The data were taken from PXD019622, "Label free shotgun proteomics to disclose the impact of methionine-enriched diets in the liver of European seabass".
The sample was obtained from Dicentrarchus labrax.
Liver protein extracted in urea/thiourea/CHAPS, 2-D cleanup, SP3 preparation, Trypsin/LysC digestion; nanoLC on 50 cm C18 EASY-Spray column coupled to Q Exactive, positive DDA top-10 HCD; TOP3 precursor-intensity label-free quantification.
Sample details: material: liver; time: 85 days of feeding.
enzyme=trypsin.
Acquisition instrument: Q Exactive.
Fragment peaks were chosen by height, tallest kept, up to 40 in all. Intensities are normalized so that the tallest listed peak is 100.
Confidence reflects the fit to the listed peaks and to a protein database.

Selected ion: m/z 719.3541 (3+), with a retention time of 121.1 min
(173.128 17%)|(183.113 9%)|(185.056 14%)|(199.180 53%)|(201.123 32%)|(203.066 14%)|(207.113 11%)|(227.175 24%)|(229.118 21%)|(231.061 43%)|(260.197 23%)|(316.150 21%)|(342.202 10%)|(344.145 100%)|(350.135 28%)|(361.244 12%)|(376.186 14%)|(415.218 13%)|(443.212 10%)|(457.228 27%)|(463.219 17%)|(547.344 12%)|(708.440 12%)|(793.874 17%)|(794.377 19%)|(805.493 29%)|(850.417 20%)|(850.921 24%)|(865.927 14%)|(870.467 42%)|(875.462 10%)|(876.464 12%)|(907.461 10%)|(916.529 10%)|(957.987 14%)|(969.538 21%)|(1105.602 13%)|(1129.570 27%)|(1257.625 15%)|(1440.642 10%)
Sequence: N[+0.9840]DILLDDVQC[+57.0215]VGHESSILK
Match probability: 95%
Not ruled out: none found
Chemical formula: C91H150N24O34S | Precursor mass error: -2.9 ppm | Cleavages seen: 10 of 18 | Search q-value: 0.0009
Peak identities:
(173.128 17%) "int(SI-CO)"|(183.113 9%) "int(SI-H2O)"|(185.056 14%) "none"|(199.180 53%) "int(IL-CO)"|(201.123 32%) "int(SI)"|(203.066 14%) "a2"|(207.113 11%) "none"|(227.175 24%) "int(IL)"|(229.118 21%) "int(DI)"|(231.061 43%) "b2"|(260.197 23%) "y2"|(316.150 21%) "a3"|(342.202 10%) "int(DIL)"|(344.145 100%) "b3"|(350.135 28%) "none"|(361.244 12%) "none"|(376.186 14%) "none"|(415.218 13%) "none"|(443.212 10%) "int(LDDV)"|(457.228 27%) "b4"|(463.219 17%) "none"|(547.344 12%) "y5"|(708.440 12%) "none"|(793.874 17%) "y14^2"|(794.377 19%) "y14^2 iso1"|(805.493 29%) "none"|(850.417 20%) "y15^2"|(850.921 24%) "y15^2 iso1"|(865.927 14%) "none"|(870.467 42%) "y8"|(875.462 10%) "none"|(876.464 12%) "none"|(907.461 10%) "none"|(916.529 10%) "none"|(957.987 14%) "none"|(969.538 21%) "y9"|(1105.602 13%) "none"|(1129.570 27%) "y10"|(1257.625 15%) "y11"|(1440.642 10%) "none"